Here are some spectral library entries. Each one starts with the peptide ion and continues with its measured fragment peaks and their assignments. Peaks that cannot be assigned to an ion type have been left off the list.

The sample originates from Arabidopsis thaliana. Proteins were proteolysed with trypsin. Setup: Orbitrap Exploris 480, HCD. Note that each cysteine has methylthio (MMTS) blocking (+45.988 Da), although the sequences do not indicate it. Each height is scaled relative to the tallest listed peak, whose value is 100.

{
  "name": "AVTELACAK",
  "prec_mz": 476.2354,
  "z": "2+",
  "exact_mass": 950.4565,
  "msms": [[129.10,15,"y1-H2O"],[130.09,9,"y1-NH3"],[143.12,100,"a2"],[147.11,13,"y1"],[157.13,2,"LA-CO internal"],[171.11,32,"b2"],[185.13,2,"LA internal"],[200.14,2,"y2-H2O"],[201.12,2,"y2-NH3"],[203.10,16,"TE-CO internal"],[213.09,3,"TE-H2O internal"],[218.15,9,"y2"],[221.04,2,"AC internal"],[231.10,19,"TE internal"],[254.15,3,"b3-H2O"],[272.16,3,"b3"],[314.17,2,"ELA internal"],[334.13,3,"LAC internal"],[344.18,9,"TEL internal"],[367.15,23,"y3"],[383.19,2,"b4-H2O"],[415.22,7,"TELA internal"],[431.71,4,"y8-H2O++"],[438.19,19,"y4"],[467.23,3,"p-H2O++"],[551.27,31,"y5"],[662.30,3,"y6-H2O"],[680.31,13,"y6"],[763.35,2,"y7-H2O"],[781.36,59,"y7"],[862.42,2,"y8-H2O"],[880.43,3,"y8"]]
}
Posterior probability: 99%

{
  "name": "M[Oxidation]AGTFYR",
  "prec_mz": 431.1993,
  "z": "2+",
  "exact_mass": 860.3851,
  "msms": [[120.08,19,"immonium F"],[136.08,8,"immonium Y"],[155.08,11,"b2-CH4SO"],[158.09,7,"y1-NH3"],[175.12,27,"y1"],[191.09,65,"a2"],[212.10,10,"b3-CH4SO"],[219.08,20,"b2"],[313.16,4,"y5-H2O++"],[321.16,14,"y2-NH3"],[338.18,39,"y2"],[399.20,26,"p-CH4SO++"],[468.23,3,"y3-NH3"],[485.25,35,"y3"],[568.29,3,"y4-H2O"],[586.30,22,"y4"],[625.31,8,"y5-H2O"],[626.30,4,"y5-NH3"],[643.32,100,"y5"],[696.35,6,"y6-H2O"],[714.36,50,"y6"]]
}
Posterior probability: 99%